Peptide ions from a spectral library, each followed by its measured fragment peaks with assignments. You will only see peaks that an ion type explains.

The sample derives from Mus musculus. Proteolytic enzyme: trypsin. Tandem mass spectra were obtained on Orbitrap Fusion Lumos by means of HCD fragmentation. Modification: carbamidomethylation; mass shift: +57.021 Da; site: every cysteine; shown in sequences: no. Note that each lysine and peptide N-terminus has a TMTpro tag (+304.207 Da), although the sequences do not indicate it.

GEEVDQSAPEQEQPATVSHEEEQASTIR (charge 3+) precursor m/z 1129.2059
169.10|0.106 = AP internal
175.12|0.182 = y1
227.10|0.358 = PE internal
240.10|0.102 = EQ-H2O internal
252.13|0.201 = PAT-H2O internal
258.11|0.193 = EQ internal
270.14|0.104 = PAT internal
305.21|0.119 = whole tag
355.16|0.541 = PEQ internal
362.24|0.099 = b1
386.17|0.163 = QEQ internal
389.25|0.187 = y3
484.20|0.379 = PEQE internal
547.32|0.160 = y5
600.28|0.162 = y10 2+
612.26|0.173 = PEQEQ internal
620.32|0.540 = b3
675.38|0.173 = y6
691.40|0.121 = a4
719.39|0.608 = b4
804.42|0.180 = y7
827.91|0.180 = y15 2+
834.42|0.762 = b5
883.43|0.149 = y16-NH3 2+
933.47|0.364 = y8
962.48|0.277 = b6
1021.51|0.146 = a7
1031.50|0.297 = b7-H2O
1049.51|0.675 = b7
1062.51|0.397 = y9
1092.55|0.173 = a8
1102.53|0.555 = b8-H2O
1120.54|1.000 = b8
1133.53|0.118 = y20 2+
1199.57|0.385 = y10
1286.59|0.666 = y11
1385.67|0.196 = y12
1654.80|0.531 = y15
Chance of being right: 99%

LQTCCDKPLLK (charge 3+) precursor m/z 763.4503
305.21|0.605 = whole tag
390.30|0.254 = a1
418.30|0.637 = b1
451.32|0.915 = y1
546.36|0.326 = b2
564.40|0.413 = y2
603.93|0.410 = y5 2+
647.41|0.159 = b3
677.49|0.119 = y3
756.53|0.075 = y4-H2O
757.78|0.064 = parent-NH3 3+
757.90|0.370 = b7 2+
774.54|1.000 = y4
779.45|0.055 = a4
807.43|0.102 = b4
862.97|0.154 = b9 2+
872.00|0.071 = y9 2+
872.50|0.094 = y9 2+ isotope
919.51|0.138 = b10 2+
927.51|0.063 = y10-NH3 2+
936.02|0.098 = y10 2+
967.47|0.058 = b5
1082.49|0.726 = b6
1206.84|0.075 = y5
1207.85|0.076 = y5 isotope
Chance of being right: 99%

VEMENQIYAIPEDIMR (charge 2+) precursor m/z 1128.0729
136.08|0.245 = imm(Y)
158.09|0.101 = y1-NH3
175.12|0.504 = y1
199.11|0.089 = PE-CO internal
227.10|0.098 = PE internal
243.11|0.111 = NQ internal
289.13|0.179 = y2-NH3
305.21|0.633 = whole tag
306.16|0.151 = y2
342.13|0.224 = PED internal
376.29|0.654 = a1
404.28|1.000 = b1
419.24|0.892 = y3
455.21|0.197 = IPED internal
505.33|0.107 = a2
533.32|0.408 = b2
534.27|0.240 = y4
664.37|0.140 = b3
743.34|0.188 = y6-NH3
760.37|0.964 = y6
793.41|0.245 = b4
873.45|0.161 = y7
907.45|0.170 = b5
944.49|0.222 = y8
1007.52|0.124 = a6
1035.51|0.272 = b6
1107.55|0.269 = y9
1108.55|0.369 = y9 isotope
1120.60|0.147 = a7
1148.59|0.146 = b7
1382.69|0.096 = b9
Chance of being right: 99%

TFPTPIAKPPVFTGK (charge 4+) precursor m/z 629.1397
120.08|0.176 = imm(F)
169.13|0.081 = PV-CO internal
183.15|0.201 = PI-CO internal
195.11|0.053 = PP internal
197.13|0.077 = PV internal
211.14|0.116 = PI internal
282.18|0.095 = PIA internal
294.18|0.149 = PPV internal
305.22|0.453 = whole tag
406.26|0.348 = b1
441.25|0.089 = PPVF internal
451.32|0.219 = y1
476.79|0.061 = y6 2+
504.35|0.249 = AK internal
508.34|0.385 = y2
516.32|0.055 = y7-H2O 2+
525.32|0.798 = y7 2+
535.32|0.124 = b2-H2O
553.33|1.000 = b2
601.40|0.066 = AKP internal
609.39|0.308 = y3
617.43|0.084 = IAK internal
714.49|0.282 = PIAK internal
723.44|0.096 = a4
723.95|0.050 = b8-H2O 2+
724.45|0.070 = b8-NH3 2+
732.96|0.478 = b8 2+
733.42|0.108 = b4-H2O
741.47|0.123 = y8 2+
751.43|0.496 = b4
756.46|0.379 = y4
776.99|0.097 = y9 2+
855.53|0.079 = y5
882.06|0.108 = y11 2+
912.59|0.054 = PTPIAK internal
952.58|0.185 = y6
1031.62|0.051 = y7-H2O
1032.61|0.062 = b7
1049.63|0.585 = y7
Chance of being right: 99%

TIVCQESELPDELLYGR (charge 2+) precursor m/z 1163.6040
136.08|0.136 = imm(Y)
175.12|0.238 = y1
232.14|0.184 = y2
378.27|0.170 = a1
406.26|1.000 = b1
455.22|0.164 = ELPD internal
491.35|0.172 = a2
519.35|0.661 = b2
618.41|0.474 = b3
621.37|0.326 = y5
750.41|0.749 = y6
962.49|0.377 = y8
963.50|0.428 = y8 isotope
1075.58|0.281 = y9
1251.62|0.217 = b8
1291.65|0.188 = y11
Chance of being right: 99%